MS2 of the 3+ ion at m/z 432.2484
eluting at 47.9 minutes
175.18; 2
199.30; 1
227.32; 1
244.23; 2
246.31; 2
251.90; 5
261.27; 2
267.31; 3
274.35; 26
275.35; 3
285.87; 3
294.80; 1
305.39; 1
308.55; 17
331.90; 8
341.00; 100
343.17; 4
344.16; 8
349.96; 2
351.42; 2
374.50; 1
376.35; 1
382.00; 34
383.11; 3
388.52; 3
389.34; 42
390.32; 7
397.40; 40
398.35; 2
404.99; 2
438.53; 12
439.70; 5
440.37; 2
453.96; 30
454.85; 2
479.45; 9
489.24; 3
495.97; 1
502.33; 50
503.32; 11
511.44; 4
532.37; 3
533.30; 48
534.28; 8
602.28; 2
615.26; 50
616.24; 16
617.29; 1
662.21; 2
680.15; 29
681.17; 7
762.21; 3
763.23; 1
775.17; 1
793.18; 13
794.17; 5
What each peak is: y4++ 251.90 | y2+ 274.35 | y5++ 308.55 | y6++ 382.00 | y3+ 389.34 | y3+ 13C 390.32 | b4++ 397.40 | y7++ 438.53 | b5++ 453.96 | y4+ 502.33 | y4+ 13C 503.32 | b6++ 511.44 | b2+ 533.30 | b2+ 13C 534.28 | y5+ 615.26 | y5+ 13C 616.24 | b3+ 680.15 | b3+ 13C 681.17 | y6+ 762.21 | y6+ 13C 763.23 | b4+ 793.18 | b4+ 13C 794.17
Peptide call: [iTRAQ8plex]-DIM[Oxidation]LIDVR - almost certain
Modified residues: an iTRAQ 8-plex tag on the N-terminus and oxidation on M3
Formula: C49[13C]7H99N14[15N]O17S
Calculated monoisotopic mass: 1293.7269 Da
Protein: Thiosulfate sulfurtransferase like domain containing 3 (Tstd3, A0ABK0LHM8)
Protein positions: 56-63

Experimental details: The sample material stems from Rattus rattus. Sample details: material: INS-1E insulinoma cells; strain: INS-1E. The sample was digested using trypsin. Data were collected with CID fragmentation on LTQ Orbitrap Velos. MS2 resolution: low (0.5 m/z tolerance).